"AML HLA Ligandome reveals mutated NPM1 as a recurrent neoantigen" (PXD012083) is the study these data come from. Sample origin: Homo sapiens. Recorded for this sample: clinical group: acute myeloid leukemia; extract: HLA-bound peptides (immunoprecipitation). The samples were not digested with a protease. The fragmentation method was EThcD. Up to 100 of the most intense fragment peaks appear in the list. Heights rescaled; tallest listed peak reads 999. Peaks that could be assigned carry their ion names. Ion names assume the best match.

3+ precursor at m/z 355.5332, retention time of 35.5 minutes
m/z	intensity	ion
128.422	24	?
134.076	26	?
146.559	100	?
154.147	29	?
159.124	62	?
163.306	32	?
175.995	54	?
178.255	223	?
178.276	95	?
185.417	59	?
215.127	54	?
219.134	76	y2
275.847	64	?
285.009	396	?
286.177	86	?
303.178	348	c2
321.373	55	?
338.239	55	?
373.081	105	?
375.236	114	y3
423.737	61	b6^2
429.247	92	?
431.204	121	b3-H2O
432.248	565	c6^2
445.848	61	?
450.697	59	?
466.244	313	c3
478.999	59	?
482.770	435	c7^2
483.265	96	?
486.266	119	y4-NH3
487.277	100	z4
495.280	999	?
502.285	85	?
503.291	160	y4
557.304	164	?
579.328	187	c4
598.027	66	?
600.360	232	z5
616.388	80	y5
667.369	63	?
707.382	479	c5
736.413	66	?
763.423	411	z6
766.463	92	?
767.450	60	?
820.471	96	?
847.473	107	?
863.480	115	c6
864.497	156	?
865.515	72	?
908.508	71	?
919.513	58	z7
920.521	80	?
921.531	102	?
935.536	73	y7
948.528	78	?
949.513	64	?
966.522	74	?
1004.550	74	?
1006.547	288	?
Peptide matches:
  ERYLQRTV, probability 99%
Modifications: none
Theoretical neutral mass: 1063.5774 Da
Mass error: +0.3 ppm
Intensity explained: 46%
From protein: Sorting nexin-2 (SNX2, O60749)
Protein positions: 240-247